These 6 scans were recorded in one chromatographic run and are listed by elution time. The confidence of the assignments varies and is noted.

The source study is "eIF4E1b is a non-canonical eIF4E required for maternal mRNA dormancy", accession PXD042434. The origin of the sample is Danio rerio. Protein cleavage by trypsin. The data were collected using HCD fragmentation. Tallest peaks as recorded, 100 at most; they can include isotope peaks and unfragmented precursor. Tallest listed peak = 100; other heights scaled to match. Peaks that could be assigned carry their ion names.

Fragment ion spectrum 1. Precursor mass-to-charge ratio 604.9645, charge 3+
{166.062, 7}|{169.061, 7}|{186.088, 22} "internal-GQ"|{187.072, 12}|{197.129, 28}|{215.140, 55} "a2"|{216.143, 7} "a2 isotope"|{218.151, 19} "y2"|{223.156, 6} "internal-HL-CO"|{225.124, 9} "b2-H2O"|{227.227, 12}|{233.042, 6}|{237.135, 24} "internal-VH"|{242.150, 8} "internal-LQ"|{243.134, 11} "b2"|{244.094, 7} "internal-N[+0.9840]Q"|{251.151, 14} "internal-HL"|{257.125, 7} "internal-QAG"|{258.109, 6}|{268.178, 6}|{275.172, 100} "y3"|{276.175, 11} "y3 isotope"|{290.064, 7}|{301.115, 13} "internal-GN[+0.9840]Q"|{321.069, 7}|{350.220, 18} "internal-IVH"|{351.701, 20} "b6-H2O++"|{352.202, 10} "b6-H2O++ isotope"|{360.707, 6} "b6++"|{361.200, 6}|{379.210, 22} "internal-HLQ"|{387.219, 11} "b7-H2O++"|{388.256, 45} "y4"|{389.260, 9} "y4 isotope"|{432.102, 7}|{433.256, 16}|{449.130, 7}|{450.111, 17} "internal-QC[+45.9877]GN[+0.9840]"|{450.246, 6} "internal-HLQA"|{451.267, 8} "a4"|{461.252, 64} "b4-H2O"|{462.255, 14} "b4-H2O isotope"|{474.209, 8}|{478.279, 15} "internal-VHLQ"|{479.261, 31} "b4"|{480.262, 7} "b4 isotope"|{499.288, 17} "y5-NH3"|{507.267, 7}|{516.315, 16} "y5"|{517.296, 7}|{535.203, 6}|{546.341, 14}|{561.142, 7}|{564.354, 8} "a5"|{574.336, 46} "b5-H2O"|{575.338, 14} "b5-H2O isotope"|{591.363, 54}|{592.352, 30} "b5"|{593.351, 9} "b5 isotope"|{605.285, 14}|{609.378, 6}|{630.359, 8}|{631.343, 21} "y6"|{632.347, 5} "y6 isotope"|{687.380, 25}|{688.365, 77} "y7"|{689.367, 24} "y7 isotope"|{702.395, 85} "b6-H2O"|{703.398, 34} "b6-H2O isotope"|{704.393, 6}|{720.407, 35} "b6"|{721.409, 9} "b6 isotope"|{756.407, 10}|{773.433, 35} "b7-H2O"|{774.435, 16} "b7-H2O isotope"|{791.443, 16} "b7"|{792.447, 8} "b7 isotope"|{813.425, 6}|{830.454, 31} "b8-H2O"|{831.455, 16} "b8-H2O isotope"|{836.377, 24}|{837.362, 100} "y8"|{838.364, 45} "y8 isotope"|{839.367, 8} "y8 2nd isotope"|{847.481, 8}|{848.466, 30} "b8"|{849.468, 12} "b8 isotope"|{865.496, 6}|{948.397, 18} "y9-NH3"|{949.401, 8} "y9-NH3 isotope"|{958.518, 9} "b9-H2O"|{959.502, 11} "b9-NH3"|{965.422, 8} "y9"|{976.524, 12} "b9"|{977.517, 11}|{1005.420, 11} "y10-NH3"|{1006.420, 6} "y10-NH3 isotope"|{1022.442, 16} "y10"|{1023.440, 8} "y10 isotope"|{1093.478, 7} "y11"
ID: EIVHLQAGQC[+45.9877]GN[+0.9840]QIGAK
Confidence in the match: 0.45
Not ruled out: EIVHIQAGQC[+45.9877]GN[+0.9840]QIGAK, probability 0.45
These differ only by I and L, which have the same mass.

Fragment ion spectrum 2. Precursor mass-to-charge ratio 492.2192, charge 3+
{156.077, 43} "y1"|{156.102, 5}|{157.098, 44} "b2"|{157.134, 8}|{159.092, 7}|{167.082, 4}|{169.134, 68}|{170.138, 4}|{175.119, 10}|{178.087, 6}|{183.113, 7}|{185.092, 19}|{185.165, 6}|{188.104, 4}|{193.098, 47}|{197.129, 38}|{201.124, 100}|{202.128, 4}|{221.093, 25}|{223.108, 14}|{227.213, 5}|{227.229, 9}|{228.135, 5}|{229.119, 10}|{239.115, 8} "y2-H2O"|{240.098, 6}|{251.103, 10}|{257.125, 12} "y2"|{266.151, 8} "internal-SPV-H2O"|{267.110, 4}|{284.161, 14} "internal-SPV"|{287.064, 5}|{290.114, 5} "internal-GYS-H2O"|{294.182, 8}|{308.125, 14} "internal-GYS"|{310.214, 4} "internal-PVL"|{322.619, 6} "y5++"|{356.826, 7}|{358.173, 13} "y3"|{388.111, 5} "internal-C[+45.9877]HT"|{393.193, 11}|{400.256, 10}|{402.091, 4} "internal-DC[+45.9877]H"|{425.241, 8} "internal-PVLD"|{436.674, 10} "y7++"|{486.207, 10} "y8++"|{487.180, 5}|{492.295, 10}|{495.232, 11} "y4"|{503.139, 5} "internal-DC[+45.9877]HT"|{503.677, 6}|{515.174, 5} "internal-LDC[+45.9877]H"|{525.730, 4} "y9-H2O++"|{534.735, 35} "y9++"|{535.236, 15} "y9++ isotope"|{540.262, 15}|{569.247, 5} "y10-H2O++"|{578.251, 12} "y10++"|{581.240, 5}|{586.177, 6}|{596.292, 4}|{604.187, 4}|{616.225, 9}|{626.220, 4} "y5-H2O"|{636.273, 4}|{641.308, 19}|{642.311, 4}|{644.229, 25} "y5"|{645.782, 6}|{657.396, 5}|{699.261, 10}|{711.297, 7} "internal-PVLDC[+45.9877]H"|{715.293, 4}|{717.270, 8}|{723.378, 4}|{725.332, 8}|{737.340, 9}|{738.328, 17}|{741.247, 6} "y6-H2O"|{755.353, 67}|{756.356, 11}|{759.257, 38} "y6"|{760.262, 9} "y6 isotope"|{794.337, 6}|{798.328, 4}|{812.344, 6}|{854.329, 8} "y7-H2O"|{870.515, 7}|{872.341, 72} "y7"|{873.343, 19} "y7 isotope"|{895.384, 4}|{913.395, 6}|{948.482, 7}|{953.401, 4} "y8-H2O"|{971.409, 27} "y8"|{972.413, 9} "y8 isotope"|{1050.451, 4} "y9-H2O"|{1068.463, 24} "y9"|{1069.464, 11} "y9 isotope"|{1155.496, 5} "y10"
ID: VGYSPVLDC[+45.9877]HTTH
Confidence in the match: 0.90

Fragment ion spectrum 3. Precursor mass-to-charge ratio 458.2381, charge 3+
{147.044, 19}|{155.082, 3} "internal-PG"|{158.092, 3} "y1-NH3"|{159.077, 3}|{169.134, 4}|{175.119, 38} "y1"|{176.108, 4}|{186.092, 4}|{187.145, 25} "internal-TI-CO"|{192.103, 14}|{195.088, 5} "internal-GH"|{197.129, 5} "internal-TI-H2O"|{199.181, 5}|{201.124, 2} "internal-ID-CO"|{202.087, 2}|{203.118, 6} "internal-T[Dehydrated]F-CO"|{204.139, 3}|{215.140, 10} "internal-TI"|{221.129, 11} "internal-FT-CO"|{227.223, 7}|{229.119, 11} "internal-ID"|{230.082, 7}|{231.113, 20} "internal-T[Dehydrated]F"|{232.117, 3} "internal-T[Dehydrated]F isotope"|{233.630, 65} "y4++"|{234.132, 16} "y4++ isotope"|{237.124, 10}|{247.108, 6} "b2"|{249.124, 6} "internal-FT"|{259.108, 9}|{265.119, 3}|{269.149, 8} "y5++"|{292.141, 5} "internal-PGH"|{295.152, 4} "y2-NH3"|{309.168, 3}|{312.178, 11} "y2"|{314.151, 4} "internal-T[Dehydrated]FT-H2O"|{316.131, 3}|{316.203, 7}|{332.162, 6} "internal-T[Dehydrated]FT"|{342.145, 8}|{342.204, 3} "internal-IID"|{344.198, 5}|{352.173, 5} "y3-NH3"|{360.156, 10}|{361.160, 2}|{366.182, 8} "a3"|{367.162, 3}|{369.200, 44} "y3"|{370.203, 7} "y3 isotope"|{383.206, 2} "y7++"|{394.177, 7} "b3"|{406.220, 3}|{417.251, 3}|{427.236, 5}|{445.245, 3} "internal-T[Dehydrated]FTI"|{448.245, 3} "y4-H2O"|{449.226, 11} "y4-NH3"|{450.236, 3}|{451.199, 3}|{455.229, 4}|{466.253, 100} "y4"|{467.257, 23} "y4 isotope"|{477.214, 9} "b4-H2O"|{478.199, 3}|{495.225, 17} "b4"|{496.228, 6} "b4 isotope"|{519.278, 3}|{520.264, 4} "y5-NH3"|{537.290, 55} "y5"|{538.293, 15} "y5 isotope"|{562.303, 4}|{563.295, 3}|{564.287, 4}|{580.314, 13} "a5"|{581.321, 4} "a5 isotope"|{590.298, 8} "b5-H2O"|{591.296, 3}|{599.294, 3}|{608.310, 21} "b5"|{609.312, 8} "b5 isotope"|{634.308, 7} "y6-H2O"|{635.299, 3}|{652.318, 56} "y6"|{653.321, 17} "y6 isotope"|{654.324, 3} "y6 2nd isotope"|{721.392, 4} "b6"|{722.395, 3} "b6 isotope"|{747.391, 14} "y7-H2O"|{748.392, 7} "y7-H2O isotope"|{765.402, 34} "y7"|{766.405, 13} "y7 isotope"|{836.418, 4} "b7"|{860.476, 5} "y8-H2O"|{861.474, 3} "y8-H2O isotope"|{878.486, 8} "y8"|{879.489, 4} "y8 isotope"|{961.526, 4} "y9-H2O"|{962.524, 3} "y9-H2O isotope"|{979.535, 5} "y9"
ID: YT[Dehydrated]FTIIDAPGHR
Confidence in the match: 0.45
Not ruled out: YTFT[Dehydrated]IIDAPGHR, probability 0.40
The doubt is over which residue is modified.

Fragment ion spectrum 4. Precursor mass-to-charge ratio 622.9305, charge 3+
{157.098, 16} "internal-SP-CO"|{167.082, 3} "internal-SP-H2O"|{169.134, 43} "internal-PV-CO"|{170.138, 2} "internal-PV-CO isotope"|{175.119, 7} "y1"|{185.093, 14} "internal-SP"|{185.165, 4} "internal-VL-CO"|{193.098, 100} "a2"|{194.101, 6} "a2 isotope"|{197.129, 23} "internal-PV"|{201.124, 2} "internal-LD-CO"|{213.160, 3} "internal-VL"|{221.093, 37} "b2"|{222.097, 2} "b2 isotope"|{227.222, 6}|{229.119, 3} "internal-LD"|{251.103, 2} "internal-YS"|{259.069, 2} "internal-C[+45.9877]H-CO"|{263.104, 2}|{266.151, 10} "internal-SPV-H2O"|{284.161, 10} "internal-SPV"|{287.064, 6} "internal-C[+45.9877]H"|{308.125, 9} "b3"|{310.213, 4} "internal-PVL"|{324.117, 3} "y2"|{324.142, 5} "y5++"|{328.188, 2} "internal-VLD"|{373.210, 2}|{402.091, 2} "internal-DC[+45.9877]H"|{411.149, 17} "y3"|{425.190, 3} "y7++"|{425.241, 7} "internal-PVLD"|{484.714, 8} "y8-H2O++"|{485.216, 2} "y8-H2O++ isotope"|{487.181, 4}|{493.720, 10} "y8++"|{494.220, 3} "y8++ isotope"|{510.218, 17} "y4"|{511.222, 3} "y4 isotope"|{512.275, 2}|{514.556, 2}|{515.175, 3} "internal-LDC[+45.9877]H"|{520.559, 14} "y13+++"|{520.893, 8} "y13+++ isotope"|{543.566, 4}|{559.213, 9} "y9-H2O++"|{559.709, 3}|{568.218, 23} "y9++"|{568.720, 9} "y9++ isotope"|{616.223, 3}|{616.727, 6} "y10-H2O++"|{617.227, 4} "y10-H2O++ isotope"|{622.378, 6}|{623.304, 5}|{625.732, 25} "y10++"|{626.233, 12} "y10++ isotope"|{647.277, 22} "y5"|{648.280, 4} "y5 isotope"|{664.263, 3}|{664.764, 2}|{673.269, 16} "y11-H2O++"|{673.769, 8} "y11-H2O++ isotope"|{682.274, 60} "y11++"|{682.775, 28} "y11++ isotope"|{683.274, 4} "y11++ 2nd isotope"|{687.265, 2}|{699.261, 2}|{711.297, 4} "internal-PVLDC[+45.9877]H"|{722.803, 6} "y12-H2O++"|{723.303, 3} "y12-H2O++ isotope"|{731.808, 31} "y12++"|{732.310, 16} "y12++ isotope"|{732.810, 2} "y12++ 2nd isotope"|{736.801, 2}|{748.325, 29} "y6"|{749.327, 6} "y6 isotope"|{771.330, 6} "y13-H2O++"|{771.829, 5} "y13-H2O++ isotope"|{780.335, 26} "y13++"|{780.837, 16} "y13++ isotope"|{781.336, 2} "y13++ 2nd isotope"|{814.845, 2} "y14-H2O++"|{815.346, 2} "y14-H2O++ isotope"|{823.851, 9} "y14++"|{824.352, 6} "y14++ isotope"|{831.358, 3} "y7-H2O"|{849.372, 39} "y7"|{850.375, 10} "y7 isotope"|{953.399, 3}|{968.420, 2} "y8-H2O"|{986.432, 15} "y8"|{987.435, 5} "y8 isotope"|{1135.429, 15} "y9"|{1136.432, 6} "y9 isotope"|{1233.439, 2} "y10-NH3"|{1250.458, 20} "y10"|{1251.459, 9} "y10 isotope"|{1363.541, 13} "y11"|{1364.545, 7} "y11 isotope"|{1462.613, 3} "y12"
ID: GYSPVLDC[+45.9877]HTTHVSC[+45.9877]R
Confidence in the match: 0.90

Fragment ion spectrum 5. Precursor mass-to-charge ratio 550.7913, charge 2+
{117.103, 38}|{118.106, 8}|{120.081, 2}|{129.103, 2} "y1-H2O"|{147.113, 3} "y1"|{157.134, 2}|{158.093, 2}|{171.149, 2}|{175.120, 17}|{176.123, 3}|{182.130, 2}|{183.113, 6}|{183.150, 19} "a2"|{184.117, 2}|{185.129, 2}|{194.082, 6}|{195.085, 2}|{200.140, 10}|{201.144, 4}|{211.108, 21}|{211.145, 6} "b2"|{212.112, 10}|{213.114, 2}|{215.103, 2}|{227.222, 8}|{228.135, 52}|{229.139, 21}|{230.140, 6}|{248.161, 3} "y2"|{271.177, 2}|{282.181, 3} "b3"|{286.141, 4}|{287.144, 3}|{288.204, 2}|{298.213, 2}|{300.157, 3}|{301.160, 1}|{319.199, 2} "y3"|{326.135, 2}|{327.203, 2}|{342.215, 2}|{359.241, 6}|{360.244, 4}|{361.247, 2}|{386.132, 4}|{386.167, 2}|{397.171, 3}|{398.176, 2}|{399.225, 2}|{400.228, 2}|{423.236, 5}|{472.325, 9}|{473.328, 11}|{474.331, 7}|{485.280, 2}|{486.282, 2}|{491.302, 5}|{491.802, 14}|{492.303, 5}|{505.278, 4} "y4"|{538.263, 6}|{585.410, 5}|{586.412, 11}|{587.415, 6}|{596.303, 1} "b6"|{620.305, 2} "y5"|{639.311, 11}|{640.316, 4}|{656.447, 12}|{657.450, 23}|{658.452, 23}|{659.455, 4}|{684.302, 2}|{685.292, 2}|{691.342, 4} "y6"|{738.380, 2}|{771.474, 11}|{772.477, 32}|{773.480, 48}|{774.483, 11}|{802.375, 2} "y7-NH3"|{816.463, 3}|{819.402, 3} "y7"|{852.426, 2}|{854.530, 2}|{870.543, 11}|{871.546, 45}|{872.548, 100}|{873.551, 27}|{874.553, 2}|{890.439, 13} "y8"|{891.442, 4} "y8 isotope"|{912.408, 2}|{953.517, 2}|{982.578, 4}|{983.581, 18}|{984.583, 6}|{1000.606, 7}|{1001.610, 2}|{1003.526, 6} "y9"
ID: PLAQADWATK
Confidence in the match: 0.90
Elemental formula: C50H77N13O15; Explained intensity: 9%; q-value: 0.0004

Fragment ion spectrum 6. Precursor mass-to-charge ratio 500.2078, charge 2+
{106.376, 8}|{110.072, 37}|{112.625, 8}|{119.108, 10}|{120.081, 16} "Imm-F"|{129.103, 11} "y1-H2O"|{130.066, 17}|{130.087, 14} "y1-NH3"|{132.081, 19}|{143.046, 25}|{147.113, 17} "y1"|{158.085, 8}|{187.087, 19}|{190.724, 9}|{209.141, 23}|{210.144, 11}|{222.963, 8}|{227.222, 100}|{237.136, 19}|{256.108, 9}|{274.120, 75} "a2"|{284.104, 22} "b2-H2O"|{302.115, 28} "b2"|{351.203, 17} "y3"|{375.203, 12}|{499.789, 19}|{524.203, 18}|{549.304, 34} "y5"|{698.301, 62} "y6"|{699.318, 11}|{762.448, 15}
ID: DWC[+45.9877]PTGFK
Confidence in the match: 0.80